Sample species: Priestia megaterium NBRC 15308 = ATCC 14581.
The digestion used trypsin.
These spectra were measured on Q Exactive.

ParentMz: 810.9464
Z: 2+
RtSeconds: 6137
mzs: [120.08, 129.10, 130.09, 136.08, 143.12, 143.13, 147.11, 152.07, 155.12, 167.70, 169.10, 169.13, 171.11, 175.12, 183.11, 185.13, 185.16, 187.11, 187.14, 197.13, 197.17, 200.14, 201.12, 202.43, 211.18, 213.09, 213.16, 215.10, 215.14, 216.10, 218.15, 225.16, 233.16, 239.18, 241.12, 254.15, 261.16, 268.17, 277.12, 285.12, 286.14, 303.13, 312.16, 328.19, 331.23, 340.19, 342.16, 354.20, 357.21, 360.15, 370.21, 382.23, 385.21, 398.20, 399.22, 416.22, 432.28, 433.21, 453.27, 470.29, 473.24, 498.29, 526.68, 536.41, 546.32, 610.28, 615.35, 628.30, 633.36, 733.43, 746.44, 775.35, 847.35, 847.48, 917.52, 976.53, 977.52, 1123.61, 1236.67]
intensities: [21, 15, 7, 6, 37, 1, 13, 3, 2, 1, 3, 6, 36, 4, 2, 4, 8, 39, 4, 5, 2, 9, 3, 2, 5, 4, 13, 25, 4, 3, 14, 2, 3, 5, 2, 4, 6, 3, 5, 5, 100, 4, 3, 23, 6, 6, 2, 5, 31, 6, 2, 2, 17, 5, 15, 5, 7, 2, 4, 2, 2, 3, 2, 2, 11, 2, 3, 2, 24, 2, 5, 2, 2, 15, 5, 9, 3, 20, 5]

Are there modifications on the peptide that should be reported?
Nope.

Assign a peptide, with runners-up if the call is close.
AVDVLFETISNTLAK (99%)

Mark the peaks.
y1 (147.11), y2 (218.15), y3 (331.23), y4 (432.28), y5 (546.32), y6 (633.36), y7 (746.44), y8 (847.48), y9 (976.53), y10 (1123.61), y11 (1236.67), b2 (171.11), b3 (286.14), b4 (385.21), b5 (498.29), y1-H2O (129.10), y1-NH3 (130.09), y2-H2O (200.14), y2-NH3 (201.12), y6-H2O (615.35), a2 (143.12), a4 (357.21), a5 (470.29), LA internal (185.13), VL-CO internal (185.16), VD-CO internal (187.11), TI-CO internal (187.14), TI-H2O internal (197.13), VL internal (213.16), VD internal (215.10), TI internal (215.14), NT internal (216.10), LF-CO internal (233.16), LF internal (261.16), FE internal (277.12), SNT-H2O internal (285.12), SNT internal (303.13), DVL internal (328.19), TISN internal (416.22), F immonium (120.08)